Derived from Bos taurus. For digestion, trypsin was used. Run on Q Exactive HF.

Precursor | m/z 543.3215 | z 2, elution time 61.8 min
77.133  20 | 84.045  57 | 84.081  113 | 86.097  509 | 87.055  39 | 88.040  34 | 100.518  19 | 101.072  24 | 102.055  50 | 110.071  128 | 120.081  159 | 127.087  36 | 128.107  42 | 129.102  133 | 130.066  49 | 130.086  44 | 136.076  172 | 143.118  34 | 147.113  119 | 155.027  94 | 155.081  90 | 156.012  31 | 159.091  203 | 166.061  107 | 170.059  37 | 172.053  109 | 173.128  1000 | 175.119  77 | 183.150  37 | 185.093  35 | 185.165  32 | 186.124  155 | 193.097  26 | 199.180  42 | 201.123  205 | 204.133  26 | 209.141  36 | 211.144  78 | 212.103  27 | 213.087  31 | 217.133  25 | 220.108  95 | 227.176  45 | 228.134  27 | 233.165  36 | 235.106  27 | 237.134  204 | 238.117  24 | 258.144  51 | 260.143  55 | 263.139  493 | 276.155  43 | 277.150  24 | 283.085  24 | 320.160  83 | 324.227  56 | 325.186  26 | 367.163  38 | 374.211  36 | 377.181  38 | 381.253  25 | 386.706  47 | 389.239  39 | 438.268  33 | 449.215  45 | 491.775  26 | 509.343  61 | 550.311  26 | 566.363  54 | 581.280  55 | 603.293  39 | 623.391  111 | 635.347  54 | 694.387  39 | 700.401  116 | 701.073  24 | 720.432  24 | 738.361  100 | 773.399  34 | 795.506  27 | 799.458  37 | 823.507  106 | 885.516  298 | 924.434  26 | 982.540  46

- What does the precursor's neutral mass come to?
  It is 1084.628 Da, since (m/z − 1.00728) × 2 gives that value.

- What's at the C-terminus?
  F, phenylalanine.

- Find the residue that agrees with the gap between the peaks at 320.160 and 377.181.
  Gap 57.021: glycine (G), residue mass 57.021.

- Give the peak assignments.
  y2 +PF (263.14) | y3 +G (320.16) | y4 +G (377.18) | y7 +PLL (700.40) | y9 +GK (885.52) | b2 +SI (201.12) | b3 +G (258.14) | b9 (823.51) | a2 (173.13) | a9 (795.51) | internal GP-CO (127.09) | internal GP (155.08) | internal PL-CO (183.15) | internal GK (186.12) | internal LL-CO (199.18) | internal PL (211.14) | internal GGP (212.10) | internal LL (227.18) | internal LGG (228.13) | internal PLL (324.23) | internal LGGP (325.19) | internal PLLGG (438.27) | imm. K-NH3 (84.08) | imm. L/I (86.10) | imm. F (120.08)

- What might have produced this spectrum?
  SIGKPLLGGPF [98%]

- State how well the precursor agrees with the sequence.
  Theoretical m/z 543.3213; mass error +0.3 ppm.